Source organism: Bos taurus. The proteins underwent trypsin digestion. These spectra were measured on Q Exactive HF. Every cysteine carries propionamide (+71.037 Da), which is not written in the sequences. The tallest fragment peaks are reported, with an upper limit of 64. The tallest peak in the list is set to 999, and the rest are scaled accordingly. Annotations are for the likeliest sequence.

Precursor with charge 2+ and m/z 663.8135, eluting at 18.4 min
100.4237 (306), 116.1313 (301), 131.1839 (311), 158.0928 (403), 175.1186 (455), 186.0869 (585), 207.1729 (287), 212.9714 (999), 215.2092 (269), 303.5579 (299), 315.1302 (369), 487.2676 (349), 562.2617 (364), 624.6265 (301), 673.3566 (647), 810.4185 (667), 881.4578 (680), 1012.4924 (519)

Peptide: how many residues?
11 residues in total.

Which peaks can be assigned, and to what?
| m/z | ion |
|---|---|
| 175.1186 | y1 +R |
| 673.3566 | y5 |
| 810.4185 | y6 +H |
| 881.4578 | y7 +A |
| 1012.4924 | y8 +M |
| 186.0869 | b2 +NA |
| 315.1302 | b3 +E |
| 562.2617 | y9-H2O^2 |
| 158.0928 | a2 |

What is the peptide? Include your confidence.
NAEMAHQLQER, secure